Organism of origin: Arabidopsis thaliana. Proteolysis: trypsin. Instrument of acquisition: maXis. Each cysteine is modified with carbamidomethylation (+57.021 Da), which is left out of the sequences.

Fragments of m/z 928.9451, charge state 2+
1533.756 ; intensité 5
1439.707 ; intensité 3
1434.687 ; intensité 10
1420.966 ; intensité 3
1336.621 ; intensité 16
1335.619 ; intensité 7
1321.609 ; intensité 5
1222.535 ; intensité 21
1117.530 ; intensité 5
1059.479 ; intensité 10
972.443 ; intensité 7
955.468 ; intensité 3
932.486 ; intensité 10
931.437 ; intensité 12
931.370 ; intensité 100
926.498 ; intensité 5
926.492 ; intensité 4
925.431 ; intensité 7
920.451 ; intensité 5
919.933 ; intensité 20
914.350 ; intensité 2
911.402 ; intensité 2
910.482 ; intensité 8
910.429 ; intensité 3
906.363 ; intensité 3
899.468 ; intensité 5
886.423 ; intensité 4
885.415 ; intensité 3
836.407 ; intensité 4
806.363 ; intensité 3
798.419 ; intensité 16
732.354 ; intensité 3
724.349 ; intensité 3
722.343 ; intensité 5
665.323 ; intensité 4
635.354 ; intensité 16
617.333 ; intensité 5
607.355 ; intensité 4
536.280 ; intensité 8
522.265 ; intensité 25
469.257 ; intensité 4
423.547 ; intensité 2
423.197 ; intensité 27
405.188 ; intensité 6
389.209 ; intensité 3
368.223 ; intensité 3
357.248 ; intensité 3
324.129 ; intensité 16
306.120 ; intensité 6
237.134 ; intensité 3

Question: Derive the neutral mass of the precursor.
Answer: The m/z less the proton mass (1.00728), all multiplied by 2, is 1855.876 Da.

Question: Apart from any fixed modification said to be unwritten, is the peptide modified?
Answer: Modifications to report: none.

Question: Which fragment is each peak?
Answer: 389.21 is y3, 536.28 is y4, 665.32 is y5, 722.34 is y6, 885.42 is y7, 972.44 is y8, 1059.48 is y9, 1222.54 is y10, 1335.62 is y11, 1434.69 is y12, 1533.76 is y13, 324.13 is b3, 423.20 is b4, 522.27 is b5, 635.35 is b6, 798.42 is b7, 1321.61 is b12, 306.12 is b3-H2O, 405.19 is b4-H2O, 617.33 is b6-H2O, 1117.53 is b10-H2O, 607.36 is a6, 919.93 is parent-H2O(2+), 237.13 is int. HV

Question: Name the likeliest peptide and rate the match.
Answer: EGHVVIYSSYGEFQNK [confident]

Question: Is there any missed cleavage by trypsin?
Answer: None were missed.

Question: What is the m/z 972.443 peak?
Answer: m/z 972.443 represents y8, namely the last 8 residues (SYGEFQNK), charge 1+.

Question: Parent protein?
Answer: Patellin-1 (PATL1, Q56WK6), residues 314 to 329; it is shared, with other genes numbering 3.